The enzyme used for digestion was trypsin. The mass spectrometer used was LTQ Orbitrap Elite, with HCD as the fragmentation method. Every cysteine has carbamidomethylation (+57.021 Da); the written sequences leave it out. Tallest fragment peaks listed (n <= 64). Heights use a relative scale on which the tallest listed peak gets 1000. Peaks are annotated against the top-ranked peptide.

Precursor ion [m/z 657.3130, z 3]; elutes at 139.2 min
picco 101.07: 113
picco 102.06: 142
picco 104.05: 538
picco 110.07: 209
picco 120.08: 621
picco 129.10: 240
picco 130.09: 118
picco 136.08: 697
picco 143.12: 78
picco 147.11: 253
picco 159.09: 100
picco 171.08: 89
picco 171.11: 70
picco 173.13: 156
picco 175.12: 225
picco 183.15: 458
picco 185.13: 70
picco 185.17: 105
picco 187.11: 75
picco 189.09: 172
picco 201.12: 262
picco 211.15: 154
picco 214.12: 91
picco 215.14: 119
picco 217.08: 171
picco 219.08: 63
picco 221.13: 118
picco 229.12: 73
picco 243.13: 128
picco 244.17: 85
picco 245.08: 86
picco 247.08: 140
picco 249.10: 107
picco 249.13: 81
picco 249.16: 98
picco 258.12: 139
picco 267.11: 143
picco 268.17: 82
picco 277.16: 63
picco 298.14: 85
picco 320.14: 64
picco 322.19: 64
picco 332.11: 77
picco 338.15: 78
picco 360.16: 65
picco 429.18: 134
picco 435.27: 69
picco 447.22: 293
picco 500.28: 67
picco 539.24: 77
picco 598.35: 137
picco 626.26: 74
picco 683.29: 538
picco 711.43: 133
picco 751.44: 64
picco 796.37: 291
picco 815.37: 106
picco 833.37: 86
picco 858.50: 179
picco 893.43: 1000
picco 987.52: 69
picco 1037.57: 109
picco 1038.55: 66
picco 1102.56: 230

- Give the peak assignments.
  104.05 Imm-M, 129.10 y1-18, 130.09 y1-17, 147.11 y1, 219.08 a2, 247.08 b2, 268.17 internal PLG, 360.16 b3, 429.18 b4-18, 447.22 y8^2, 539.24 y4, 626.26 y5, 683.29 y6, 796.37 y7, 833.37 b8, 893.43 y8

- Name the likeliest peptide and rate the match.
  MDLSLADSMIPLGSCTMK - 99%

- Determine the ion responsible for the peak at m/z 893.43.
  You are looking at y8 at m/z 893.43, which corresponds to the last 8 residues (PLGSCTMK), charge 1+.

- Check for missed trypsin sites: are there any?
  Missed cleavages: none.

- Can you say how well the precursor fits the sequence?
  m/z calculated: 657.3082. Resulting error: +7.2 ppm.